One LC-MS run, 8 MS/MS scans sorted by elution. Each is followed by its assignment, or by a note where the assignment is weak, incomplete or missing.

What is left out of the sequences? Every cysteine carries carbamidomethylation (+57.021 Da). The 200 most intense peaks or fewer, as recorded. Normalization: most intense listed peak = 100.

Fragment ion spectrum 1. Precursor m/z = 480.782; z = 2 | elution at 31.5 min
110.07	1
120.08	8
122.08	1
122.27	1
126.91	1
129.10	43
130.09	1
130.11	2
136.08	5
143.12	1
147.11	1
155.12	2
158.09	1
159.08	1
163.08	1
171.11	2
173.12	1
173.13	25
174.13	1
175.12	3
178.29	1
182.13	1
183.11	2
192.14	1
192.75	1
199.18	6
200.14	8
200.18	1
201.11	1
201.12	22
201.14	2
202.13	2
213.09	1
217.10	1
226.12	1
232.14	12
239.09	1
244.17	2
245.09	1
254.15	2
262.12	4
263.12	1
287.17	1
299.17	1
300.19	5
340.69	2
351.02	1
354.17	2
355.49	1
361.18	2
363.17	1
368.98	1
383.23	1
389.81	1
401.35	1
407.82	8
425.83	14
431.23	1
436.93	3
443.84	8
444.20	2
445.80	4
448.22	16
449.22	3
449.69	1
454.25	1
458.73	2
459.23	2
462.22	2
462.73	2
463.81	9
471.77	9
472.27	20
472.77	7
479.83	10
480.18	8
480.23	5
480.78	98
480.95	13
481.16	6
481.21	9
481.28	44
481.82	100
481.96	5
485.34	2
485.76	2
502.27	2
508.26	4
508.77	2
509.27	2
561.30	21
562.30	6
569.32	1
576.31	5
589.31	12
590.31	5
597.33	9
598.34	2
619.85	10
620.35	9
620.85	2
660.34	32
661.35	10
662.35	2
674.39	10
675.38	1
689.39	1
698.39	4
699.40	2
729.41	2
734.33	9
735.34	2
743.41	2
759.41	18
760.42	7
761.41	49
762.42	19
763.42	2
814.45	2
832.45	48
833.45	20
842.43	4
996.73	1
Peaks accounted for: 175.12 = y1, 232.14 = y2, 361.18 = y3, 448.22 = y4, 561.30 = y5, 674.39 = y6, 761.41 = y7, 832.45 = y8, 200.14 = b2, 287.17 = b3, 729.41 = b7, 158.09 = y1-NH3, 743.41 = y7-H2O, 814.45 = y8-H2O, 182.13 = b2-H2O, 183.11 = b2-NH3, 383.23 = b4-NH3, 471.77 = p-H2O^2, 472.27 = p-NH3^2, 480.78 = p^2, 449.22 = y4 iso1, 472.77 = p-NH3^2 iso1, 562.30 = y5 iso1, 762.42 = y7 iso1, 763.42 = y7 iso2, 833.45 = y8 iso1
Top hit: KASLISEGR, 0.99
Formula: C40H73N13O14
Monoisotopic mass: 959.5400 Da
Bonds covered: 8 of 8
Protein: Synaptotagmin-3 (SYT3, Q9BQG1)
Position in protein: 472-480
Observed mass: 959.549 Da

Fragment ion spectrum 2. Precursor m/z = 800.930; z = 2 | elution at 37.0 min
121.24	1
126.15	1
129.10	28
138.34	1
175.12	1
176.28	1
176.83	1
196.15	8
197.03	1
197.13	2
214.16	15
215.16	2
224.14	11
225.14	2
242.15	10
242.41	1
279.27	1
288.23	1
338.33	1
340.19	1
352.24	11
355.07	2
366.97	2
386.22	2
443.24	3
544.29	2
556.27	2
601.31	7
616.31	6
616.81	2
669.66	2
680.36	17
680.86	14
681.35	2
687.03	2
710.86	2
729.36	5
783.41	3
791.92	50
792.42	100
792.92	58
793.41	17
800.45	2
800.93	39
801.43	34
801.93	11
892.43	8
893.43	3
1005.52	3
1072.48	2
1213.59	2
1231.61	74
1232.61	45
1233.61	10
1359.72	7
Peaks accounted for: 175.12 = y1, 386.22 = y4, 443.24 = y5, 544.29 = y6, 601.31 = y7, 729.36 = y8, 892.43 = y9, 1005.52 = y10, 1231.61 = y12, 616.31 = y12^2, 680.36 = y13^2, 242.15 = b2, 1213.59 = y12-H2O, 224.14 = b2-H2O, 352.24 = b3-H2O, 214.16 = a2, 791.92 = p-H2O^2, 792.42 = p-NH3^2, 800.93 = p^2, 340.19 = int(PEL), 215.16 = a2 iso1, 225.14 = b2-H2O iso1, 616.81 = y12^2 iso1, 680.86 = y13^2 iso1, 792.92 = p-NH3^2 iso1, 793.41 = p-NH3^2 iso2, 801.43 = p^2 iso1, 801.93 = p^2 iso2, 893.43 = y9 iso1, 1232.61 = y12 iso1, 1233.61 = y12 iso2
Top hit: QIKPELYQGTGPGGR, 0.99
Formula: C70H113N21O22
Monoisotopic mass: 1599.8369 Da
Bonds covered: 10 of 14
Protein: Synaptotagmin-3 (SYT3, Q9BQG1)
Position in protein: 269-283
Observed mass: 1599.845 Da

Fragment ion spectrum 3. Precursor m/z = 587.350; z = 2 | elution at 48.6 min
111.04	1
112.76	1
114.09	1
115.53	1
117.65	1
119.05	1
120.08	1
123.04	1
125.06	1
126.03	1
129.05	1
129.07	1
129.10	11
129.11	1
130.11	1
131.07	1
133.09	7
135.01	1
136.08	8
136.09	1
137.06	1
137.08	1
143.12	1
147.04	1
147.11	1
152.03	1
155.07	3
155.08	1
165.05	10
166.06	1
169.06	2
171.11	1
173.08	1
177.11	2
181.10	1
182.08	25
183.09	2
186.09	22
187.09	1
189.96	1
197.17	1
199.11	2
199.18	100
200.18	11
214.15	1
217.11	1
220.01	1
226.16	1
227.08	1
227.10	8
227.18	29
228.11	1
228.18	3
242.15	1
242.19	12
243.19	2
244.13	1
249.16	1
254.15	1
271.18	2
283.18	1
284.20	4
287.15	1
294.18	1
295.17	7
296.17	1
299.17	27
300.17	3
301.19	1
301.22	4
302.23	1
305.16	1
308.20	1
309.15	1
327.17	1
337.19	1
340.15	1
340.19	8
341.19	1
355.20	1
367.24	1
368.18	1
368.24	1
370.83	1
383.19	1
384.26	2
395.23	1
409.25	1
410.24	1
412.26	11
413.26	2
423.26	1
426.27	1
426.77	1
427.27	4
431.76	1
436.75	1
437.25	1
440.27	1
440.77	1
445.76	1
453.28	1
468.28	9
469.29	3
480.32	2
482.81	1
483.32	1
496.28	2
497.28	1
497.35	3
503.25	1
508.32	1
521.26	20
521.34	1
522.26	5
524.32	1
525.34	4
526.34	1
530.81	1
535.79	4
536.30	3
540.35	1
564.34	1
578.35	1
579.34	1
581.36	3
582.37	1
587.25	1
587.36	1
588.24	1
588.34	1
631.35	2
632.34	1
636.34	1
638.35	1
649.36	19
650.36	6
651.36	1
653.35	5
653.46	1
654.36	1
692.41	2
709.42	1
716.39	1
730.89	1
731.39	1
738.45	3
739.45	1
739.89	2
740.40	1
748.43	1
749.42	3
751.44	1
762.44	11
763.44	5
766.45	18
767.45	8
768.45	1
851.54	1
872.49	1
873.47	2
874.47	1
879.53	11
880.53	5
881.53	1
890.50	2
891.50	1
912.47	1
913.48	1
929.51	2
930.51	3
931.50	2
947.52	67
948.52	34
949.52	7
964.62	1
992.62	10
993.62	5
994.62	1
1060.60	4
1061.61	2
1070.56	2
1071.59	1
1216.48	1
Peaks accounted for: 182.08 = y1, 295.17 = y2, 521.26 = y4, 649.36 = y5, 762.44 = y6, 890.50 = y7, 445.76 = y7^2, 947.52 = y8, 1060.60 = y9, 530.81 = y9^2, 227.18 = b2, 284.20 = b3, 412.26 = b4, 525.34 = b5, 879.53 = b8, 440.27 = b8^2, 992.62 = b9, 503.25 = y4-H2O, 631.35 = y5-H2O, 872.49 = y7-H2O, 873.47 = y7-NH3, 436.75 = y7-H2O^2, 929.51 = y8-H2O, 395.23 = b4-NH3, 508.32 = b5-NH3, 367.24 = b7-NH3^2, 199.18 = a2, 384.26 = a4, 497.35 = a5, 964.62 = a9, 578.35 = p-H2O^2, 143.12 = int(IG-CO), 171.11 = int(IG), 186.09 = int(GQ), 199.11 = int(PE-CO), 214.15 = int(QI-CO), 226.16 = int(KP), 227.10 = int(PE), 242.15 = int(QI), 242.19 = int(IK), 299.17 = int(IGQ), 337.19 = int(KPE-H2O), 340.19 = int(PEL), 355.20 = int(KPE), 427.27 = int(GQIK), 468.28 = int(IKPE), 136.08 = imm(Y), 137.08 = imm(Y) iso1, 183.09 = y1 iso1, 187.09 = int(GQ) iso1, 200.18 = a2 iso1, 228.11 = int(PE) iso1, 228.18 = b2 iso1, 243.19 = int(IK) iso1, 296.17 = y2 iso1, 300.17 = int(IGQ) iso1, 341.19 = int(PEL) iso1, 413.26 = b4 iso1, 437.25 = y7-H2O^2 iso1, 440.77 = b8^2 iso1, 469.29 = int(IKPE) iso1, 522.26 = y4 iso1, 526.34 = b5 iso1, 650.36 = y5 iso1, 651.36 = y5 iso2, 763.44 = y6 iso1, 880.53 = b8 iso1, 881.53 = b8 iso2, 891.50 = y7 iso1, 948.52 = y8 iso1, 949.52 = y8 iso2, 993.62 = b9 iso1, 994.62 = b9 iso2, 1061.61 = y9 iso1
Top hit: LIGQIKPELY, 0.99
Formula: C56H92N12O15
Monoisotopic mass: 1172.6805 Da
Bonds covered: 8 of 9
Protein: Synaptotagmin-3 (SYT3, Q9BQG1)
Position in protein: 266-275
Observed mass: 1172.685 Da

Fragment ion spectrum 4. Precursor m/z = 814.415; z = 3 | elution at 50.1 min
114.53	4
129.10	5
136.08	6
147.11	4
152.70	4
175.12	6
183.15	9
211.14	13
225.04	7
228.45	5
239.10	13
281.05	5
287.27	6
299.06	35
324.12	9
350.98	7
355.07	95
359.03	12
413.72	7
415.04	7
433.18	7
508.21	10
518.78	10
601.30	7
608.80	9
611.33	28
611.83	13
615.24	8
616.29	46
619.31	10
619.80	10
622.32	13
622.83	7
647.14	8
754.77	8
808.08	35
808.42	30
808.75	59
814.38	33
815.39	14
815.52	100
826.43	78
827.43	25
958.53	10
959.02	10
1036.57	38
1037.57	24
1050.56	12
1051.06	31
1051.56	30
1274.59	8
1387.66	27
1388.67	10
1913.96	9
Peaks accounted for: 147.11 = y1, 616.29 = y6, 826.43 = y8, 413.72 = y8^2, 1036.57 = y10, 518.78 = y10^2, 1050.56 = y20^2, 129.10 = y1-H2O, 324.12 = b3-H2O, 508.21 = b5-H2O, 1387.66 = b13-H2O, 808.75 = p-NH3^3, 183.15 = int(LP-CO), 211.14 = int(LP), 827.43 = y8 iso1, 1037.57 = y10 iso1, 1388.67 = b13-H2O iso1
Top hit: Q[Deamidated]PDPSSEERPPALPLPLPGGEEK, 0.60; else anything else, 0.40
Observed mass: 2440.223 Da

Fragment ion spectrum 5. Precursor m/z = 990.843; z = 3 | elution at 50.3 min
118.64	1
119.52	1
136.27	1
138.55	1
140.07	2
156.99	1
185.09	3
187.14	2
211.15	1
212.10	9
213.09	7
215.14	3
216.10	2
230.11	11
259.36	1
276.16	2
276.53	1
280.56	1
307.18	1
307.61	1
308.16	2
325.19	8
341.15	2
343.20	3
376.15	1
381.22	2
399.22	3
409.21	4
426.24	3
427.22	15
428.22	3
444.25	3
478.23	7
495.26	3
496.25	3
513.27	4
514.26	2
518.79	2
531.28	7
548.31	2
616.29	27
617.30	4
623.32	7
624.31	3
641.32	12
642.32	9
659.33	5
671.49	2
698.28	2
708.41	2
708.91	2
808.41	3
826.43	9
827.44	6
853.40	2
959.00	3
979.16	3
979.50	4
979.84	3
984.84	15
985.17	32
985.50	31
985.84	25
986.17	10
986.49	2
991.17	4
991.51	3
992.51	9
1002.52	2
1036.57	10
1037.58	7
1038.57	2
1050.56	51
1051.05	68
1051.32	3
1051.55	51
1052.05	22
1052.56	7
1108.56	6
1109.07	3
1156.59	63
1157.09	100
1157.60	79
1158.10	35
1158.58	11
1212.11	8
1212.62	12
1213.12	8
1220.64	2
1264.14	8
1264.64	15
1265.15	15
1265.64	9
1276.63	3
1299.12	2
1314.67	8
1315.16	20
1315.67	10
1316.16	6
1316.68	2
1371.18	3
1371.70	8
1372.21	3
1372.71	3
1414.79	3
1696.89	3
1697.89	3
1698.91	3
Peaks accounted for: 276.16 = y2, 616.29 = y6, 826.43 = y8, 1036.57 = y10, 518.79 = y10^2, 1414.79 = y14, 1050.56 = y20^2, 1156.59 = y22^2, 1220.64 = y23^2, 1264.14 = y24^2, 1314.67 = y25^2, 230.11 = b2, 343.20 = b3, 444.25 = b4, 531.28 = b5, 659.33 = b6, 808.41 = y8-H2O, 1212.11 = y23-NH3^2, 212.10 = b2-H2O, 213.09 = b2-NH3, 325.19 = b3-H2O, 426.24 = b4-H2O, 427.22 = b4-NH3, 513.27 = b5-H2O, 514.26 = b5-NH3, 641.32 = b6-H2O, 853.40 = b8-H2O, 984.84 = p-H2O^3, 985.17 = p-NH3^3, 185.09 = int(PS), 187.14 = int(TL-CO), 211.15 = int(LP), 215.14 = int(TL), 216.10 = int(SQ), 341.15 = int(QPD), 428.22 = b4-NH3 iso1, 617.30 = y6 iso1, 642.32 = b6-H2O iso1, 827.44 = y8 iso1, 985.50 = p-NH3^3 iso1, 985.84 = p-NH3^3 iso2, 986.17 = p-NH3^3 iso3, 1037.58 = y10 iso1, 1051.05 = y20^2 iso1, 1051.55 = y20^2 iso2, 1052.05 = y20^2 iso3, 1157.09 = y22^2 iso1, 1157.60 = y22^2 iso2, 1158.10 = y22^2 iso3, 1212.62 = y23-NH3^2 iso1, 1213.12 = y23-NH3^2 iso2, 1264.64 = y24^2 iso1, 1265.15 = y24^2 iso2, 1265.64 = y24^2 iso3, 1315.16 = y25^2 iso1, 1315.67 = y25^2 iso2, 1316.16 = y25^2 iso3
Top hit: QTLTSQPDPSSEERPPALPLPLPGGEEK, 0.90
Formula: C129H208N34O46
Monoisotopic mass: 2969.4982 Da
Bonds covered: 11 of 27
Protein: Synaptotagmin-3 (SYT3, Q9BQG1)
Position in protein: 236-263
Observed mass: 2969.507 Da

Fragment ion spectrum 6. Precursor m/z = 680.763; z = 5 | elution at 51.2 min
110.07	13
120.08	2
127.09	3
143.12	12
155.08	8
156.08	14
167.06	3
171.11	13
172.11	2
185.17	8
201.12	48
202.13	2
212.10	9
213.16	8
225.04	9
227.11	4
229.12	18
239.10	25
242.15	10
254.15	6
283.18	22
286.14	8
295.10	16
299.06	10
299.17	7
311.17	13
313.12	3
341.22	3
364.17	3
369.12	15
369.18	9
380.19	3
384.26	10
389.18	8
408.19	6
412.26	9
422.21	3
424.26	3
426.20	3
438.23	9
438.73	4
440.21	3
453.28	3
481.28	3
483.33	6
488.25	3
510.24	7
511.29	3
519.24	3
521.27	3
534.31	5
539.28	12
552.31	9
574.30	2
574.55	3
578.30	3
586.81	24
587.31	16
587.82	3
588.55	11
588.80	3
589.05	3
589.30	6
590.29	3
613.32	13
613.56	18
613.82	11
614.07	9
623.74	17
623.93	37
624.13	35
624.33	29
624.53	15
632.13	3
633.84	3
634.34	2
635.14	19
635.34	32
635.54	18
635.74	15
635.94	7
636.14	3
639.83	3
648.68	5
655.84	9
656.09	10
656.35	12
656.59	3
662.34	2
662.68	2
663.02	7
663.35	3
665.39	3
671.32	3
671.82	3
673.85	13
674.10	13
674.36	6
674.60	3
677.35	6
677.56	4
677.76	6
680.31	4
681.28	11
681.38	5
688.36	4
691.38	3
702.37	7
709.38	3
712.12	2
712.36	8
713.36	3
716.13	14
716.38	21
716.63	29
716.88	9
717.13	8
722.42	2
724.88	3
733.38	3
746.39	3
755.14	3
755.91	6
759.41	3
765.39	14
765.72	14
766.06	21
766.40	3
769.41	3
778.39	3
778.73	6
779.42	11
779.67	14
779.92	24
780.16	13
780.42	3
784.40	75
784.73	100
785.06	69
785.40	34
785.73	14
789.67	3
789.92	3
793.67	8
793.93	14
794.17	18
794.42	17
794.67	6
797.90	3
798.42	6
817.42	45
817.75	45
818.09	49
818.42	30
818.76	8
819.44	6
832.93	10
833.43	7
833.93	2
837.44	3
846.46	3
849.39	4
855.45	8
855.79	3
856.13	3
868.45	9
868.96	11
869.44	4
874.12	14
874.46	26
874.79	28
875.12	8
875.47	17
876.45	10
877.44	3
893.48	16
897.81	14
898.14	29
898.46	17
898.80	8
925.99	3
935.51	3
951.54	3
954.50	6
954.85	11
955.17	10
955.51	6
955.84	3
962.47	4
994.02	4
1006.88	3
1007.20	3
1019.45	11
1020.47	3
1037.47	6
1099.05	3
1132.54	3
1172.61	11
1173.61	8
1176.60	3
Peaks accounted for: 156.08 = y1, 227.11 = y2, 364.17 = y3, 849.39 = y8, 962.47 = y9, 1172.61 = y11, 586.81 = y11^2, 712.36 = y14^2, 868.45 = y18^2, 746.39 = y23^3, 765.39 = y24^3, 784.40 = y25^3, 817.42 = y26^3, 874.12 = y28^3, 897.81 = y29^3, 954.50 = y31^3, 623.74 = y34^5, 635.14 = y35^5, 229.12 = b2, 286.14 = b3, 440.21 = b5, 539.28 = b6, 709.38 = b8, 837.44 = b10, 422.21 = b5-H2O, 521.27 = b6-H2O, 578.30 = b7-H2O, 691.38 = b8-H2O, 819.44 = b10-H2O, 201.12 = a2, 511.29 = a6, 677.35 = p-NH3^5, 212.10 = int(GPG), 242.15 = int(GLA), 254.15 = int(PGV), 299.17 = int(GLAG), 311.17 = int(GPGV), 341.22 = int(VGLA), 424.26 = int(PGVGL), 110.07 = imm(H), 202.13 = a2 iso1, 587.31 = y11^2 iso1, 623.93 = y34^5 iso1, 624.13 = y34^5 iso2, 624.33 = y34^5 iso3, 635.34 = y35^5 iso1, 635.54 = y35^5 iso2, 635.74 = y35^5 iso3, 677.56 = p-NH3^5 iso1, 677.76 = p-NH3^5 iso2, 765.72 = y24^3 iso1, 766.06 = y24^3 iso2, 766.40 = y24^3 iso3, 784.73 = y25^3 iso1, 785.06 = y25^3 iso2, 785.40 = y25^3 iso3, 817.75 = y26^3 iso1, 818.09 = y26^3 iso2, 818.42 = y26^3 iso3, 954.85 = y31^3 iso1, 955.17 = y31^3 iso2, 955.51 = y31^3 iso3, 1173.61 = y11 iso1
Top hit: DLGPGVGLAGLVGGGGHHLAAGLGGHPLLGGPHHHAH, 0.90
Formula: C151H231N51O40
Monoisotopic mass: 3398.7609 Da
Bonds covered: 19 of 36
Protein: Synaptotagmin-3 (SYT3, Q9BQG1)
Position in protein: 99-135
Observed mass: 3398.779 Da

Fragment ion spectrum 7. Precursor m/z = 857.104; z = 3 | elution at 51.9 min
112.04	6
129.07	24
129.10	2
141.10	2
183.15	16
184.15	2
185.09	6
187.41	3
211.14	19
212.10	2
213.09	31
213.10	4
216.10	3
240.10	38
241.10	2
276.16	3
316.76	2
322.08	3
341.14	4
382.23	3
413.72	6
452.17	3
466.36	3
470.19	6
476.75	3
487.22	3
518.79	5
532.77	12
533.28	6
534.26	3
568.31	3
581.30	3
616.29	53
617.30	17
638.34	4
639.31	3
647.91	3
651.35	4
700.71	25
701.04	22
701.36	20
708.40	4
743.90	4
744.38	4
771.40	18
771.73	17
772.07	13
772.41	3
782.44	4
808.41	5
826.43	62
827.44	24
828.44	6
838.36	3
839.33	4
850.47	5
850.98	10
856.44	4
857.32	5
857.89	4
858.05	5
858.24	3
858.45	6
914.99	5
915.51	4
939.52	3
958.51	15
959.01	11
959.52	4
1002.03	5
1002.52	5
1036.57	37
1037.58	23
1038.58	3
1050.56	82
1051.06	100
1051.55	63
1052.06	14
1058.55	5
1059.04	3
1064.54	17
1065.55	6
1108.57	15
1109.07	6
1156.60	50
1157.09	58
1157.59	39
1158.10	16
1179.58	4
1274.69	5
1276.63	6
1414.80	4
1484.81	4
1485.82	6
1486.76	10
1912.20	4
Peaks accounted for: 276.16 = y2, 616.29 = y6, 826.43 = y8, 413.72 = y8^2, 939.52 = y9, 1036.57 = y10, 518.79 = y10^2, 1414.80 = y14, 850.47 = y16^2, 914.99 = y17^2, 958.51 = y18^2, 1002.03 = y19^2, 1050.56 = y20^2, 1156.60 = y22^2, 771.40 = y22^3, 470.19 = b4, 129.10 = y1-H2O, 808.41 = y8-H2O, 240.10 = b2-H2O, 452.17 = b4-H2O, 183.15 = int(LP-CO), 185.09 = int(PS), 211.14 = int(LP), 212.10 = int(PGG), 213.09 = int(PD), 341.14 = int(QPD), 184.15 = int(LP-CO) iso1, 241.10 = b2-H2O iso1, 617.30 = y6 iso1, 771.73 = y22^3 iso1, 772.07 = y22^3 iso2, 772.41 = y22^3 iso3, 827.44 = y8 iso1, 828.44 = y8 iso2, 959.01 = y18^2 iso1, 1002.52 = y19^2 iso1, 1037.58 = y10 iso1, 1038.58 = y10 iso2, 1051.06 = y20^2 iso1, 1051.55 = y20^2 iso2, 1052.06 = y20^2 iso3, 1157.09 = y22^2 iso1, 1157.59 = y22^2 iso2, 1158.10 = y22^2 iso3
Top hit: [Acetyl]-SQPDPSSEERPPALPLPLPGGEEK, 0.99
Formula: C112H177N29O40
Monoisotopic mass: 2568.2708 Da
Bonds covered: 12 of 23
Protein: Synaptotagmin-3 (SYT3, Q9BQG1)
Position in protein: 240-263
Observed mass: 2568.290 Da

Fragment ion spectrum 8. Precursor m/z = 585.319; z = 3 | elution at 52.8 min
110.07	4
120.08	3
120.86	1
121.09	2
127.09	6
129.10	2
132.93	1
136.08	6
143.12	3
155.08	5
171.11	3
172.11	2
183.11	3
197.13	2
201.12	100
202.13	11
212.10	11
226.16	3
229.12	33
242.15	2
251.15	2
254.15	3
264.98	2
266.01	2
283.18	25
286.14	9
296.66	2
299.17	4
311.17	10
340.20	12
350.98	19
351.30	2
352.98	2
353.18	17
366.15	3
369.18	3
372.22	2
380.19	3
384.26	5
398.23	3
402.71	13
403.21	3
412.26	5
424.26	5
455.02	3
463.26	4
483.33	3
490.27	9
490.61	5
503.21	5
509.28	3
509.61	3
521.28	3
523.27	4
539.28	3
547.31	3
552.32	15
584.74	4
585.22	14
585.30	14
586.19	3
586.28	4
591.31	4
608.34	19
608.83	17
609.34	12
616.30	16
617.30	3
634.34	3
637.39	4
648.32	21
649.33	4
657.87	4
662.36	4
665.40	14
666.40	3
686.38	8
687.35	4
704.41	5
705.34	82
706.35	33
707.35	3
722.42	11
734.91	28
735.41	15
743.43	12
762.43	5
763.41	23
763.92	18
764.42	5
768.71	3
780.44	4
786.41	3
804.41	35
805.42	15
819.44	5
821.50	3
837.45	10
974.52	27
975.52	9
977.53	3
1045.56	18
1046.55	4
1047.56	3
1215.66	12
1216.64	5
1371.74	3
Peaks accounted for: 340.20 = y3, 591.31 = y6, 648.32 = y7, 705.34 = y8, 353.18 = y8^2, 804.41 = y9, 402.71 = y9^2, 974.52 = y11, 1045.56 = y12, 523.27 = y12^2, 1215.66 = y14, 608.34 = y14^2, 657.87 = y15^2, 1371.74 = y16, 686.38 = y16^2, 734.91 = y17^2, 490.27 = y17^3, 763.41 = y18^2, 509.28 = y18^3, 229.12 = b2, 286.14 = b3, 539.28 = b6, 837.45 = b10, 521.28 = b6-H2O, 819.44 = b10-H2O, 201.12 = a2, 127.09 = int(GP-CO), 143.12 = int(LG-CO), 155.08 = int(GP), 171.11 = int(LG), 212.10 = int(GPG), 242.15 = int(GLA), 251.15 = int(HL), 254.15 = int(PGV), 299.17 = int(GLAG), 311.17 = int(GPGV), 424.26 = int(PGVGL), 110.07 = imm(H), 202.13 = a2 iso1, 403.21 = y9^2 iso1, 490.61 = y17^3 iso1, 509.61 = y18^3 iso1, 608.83 = y14^2 iso1, 609.34 = y14^2 iso2, 649.33 = y7 iso1, 706.35 = y8 iso1, 707.35 = y8 iso2, 735.41 = y17^2 iso1, 763.92 = y18^2 iso1, 764.42 = y18^2 iso2, 805.42 = y9 iso1, 975.52 = y11 iso1
Top hit: DLGPGVGLAGLVGGGGHHLA, 0.99
Formula: C77H124N24O23
Monoisotopic mass: 1752.9271 Da
Bonds covered: 13 of 19
Protein: Synaptotagmin-3 (SYT3, Q9BQG1)
Position in protein: 99-118
Observed mass: 1752.935 Da

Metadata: Sample species: Homo sapiens. The fragments were produced by HCD.